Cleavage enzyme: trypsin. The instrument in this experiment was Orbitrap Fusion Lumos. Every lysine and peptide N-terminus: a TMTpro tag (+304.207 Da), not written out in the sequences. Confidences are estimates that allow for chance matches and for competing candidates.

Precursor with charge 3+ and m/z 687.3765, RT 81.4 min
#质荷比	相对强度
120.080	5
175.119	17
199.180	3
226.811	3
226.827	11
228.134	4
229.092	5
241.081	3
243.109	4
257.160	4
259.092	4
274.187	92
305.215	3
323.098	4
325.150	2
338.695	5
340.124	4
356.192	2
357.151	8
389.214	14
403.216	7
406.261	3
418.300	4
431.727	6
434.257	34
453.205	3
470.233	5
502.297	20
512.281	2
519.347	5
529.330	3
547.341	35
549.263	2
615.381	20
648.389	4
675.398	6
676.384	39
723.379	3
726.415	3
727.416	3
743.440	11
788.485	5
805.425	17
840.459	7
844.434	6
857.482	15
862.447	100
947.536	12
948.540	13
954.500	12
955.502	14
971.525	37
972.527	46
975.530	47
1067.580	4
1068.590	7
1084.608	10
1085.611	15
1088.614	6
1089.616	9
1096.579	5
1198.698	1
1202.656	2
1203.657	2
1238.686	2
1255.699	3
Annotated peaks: {"y1": 175.119, "y2": 274.187, "y3": 389.214, "y4": 502.297, "y5": 615.381, "y6": 743.440, "y7": 857.482, "y8": 971.525, "y9": 1084.608, "b1": 434.257, "b2": 547.341, "b3": 676.384, "b4": 805.425, "b5": 862.447, "b6": 975.530, "b7": 1088.614, "b8": 1202.656, "y2-NH3": 257.160, "y6-NH3": 726.415, "y7-NH3": 840.459, "y8-NH3": 954.500, "y9-NH3": 1067.580, "b2-H2O": 529.330, "b5-H2O": 844.434, "a1": 406.261, "a2": 519.347, "a3": 648.389, "a6": 947.536, "int(IN)": 228.134, "int(NN)": 229.092, "int(EE-H2O)": 241.081, "int(NQ)": 243.109, "int(EE)": 259.092, "int(NQI)": 356.192, "int(NNQ)": 357.151, "int(INNQ)": 470.233, "tag ion": 305.215, "y6-NH3 iso1": 727.416, "a6 iso1": 948.540, "y8-NH3 iso1": 955.502, "y8 iso1": 972.527, "y9-NH3 iso1": 1068.590, "y9 iso1": 1085.611, "b7 iso1": 1089.616, "b8 iso1": 1203.657}
Best match: EIEEGLINNQILDVR selected as M+1 (low); EIEEGLIN(deam)NQILDVR (very low)
Deamidation and a 13C precursor both add about 1 Da.
Neutral mass: 2059.108 Da (M+1 peak)